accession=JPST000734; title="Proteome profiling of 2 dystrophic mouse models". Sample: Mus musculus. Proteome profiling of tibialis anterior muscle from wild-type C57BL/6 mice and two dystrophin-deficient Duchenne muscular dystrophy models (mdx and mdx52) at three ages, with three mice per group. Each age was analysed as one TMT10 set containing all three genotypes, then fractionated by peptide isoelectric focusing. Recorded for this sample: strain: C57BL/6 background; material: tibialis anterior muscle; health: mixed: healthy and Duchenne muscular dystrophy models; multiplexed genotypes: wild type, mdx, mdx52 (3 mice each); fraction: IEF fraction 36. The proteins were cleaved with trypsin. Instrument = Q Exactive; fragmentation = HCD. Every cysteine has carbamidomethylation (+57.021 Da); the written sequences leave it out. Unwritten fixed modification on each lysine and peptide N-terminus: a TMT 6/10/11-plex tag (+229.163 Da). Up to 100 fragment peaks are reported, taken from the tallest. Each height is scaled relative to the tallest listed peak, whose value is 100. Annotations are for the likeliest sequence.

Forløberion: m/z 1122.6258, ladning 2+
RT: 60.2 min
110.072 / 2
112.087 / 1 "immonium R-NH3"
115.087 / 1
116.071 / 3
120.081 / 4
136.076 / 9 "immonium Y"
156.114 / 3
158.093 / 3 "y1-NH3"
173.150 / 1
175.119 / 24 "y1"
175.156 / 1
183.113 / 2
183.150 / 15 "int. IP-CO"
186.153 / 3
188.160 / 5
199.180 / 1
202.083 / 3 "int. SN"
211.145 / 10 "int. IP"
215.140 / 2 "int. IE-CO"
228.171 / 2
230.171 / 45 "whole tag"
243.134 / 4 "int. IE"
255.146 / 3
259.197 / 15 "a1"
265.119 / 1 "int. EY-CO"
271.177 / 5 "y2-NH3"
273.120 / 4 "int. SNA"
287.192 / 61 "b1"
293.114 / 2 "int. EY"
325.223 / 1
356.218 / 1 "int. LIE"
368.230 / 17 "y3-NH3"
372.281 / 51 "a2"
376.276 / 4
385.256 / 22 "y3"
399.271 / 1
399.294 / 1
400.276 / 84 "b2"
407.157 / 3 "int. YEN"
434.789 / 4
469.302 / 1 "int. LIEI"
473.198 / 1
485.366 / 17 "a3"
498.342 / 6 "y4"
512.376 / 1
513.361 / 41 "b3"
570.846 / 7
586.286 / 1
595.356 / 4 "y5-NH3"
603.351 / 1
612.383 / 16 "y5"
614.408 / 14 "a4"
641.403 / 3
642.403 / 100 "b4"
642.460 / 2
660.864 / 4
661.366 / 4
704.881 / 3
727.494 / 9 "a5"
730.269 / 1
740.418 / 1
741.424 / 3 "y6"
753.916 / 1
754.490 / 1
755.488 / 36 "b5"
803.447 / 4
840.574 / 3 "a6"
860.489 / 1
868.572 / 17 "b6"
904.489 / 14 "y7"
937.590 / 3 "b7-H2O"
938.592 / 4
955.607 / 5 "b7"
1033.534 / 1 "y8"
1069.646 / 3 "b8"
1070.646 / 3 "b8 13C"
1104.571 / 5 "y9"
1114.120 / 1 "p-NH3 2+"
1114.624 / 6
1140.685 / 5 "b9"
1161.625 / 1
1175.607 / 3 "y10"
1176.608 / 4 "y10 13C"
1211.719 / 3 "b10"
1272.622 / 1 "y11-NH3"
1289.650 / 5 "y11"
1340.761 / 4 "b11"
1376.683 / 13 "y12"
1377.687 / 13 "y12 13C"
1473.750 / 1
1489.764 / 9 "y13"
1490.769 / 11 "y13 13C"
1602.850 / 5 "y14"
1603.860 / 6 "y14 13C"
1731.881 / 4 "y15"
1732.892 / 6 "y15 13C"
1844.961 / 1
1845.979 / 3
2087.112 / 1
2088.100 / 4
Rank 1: GLIEIISNAAEYENIPIR [high, 99%]
Calculated monoisotopic mass: 2243.2364 Da
Precursor error: +0.3 ppm
Share of listed intensity explained: 88%
Backbone bonds with an ion: 16 of 17
From protein: U5 small nuclear ribonucleoprotein 200 kDa helicase (Snrnp200, Q6P4T2)
Position in protein: 1844-1861
Protein's organism: Mus musculus
Stretches of unproven order: P16-I17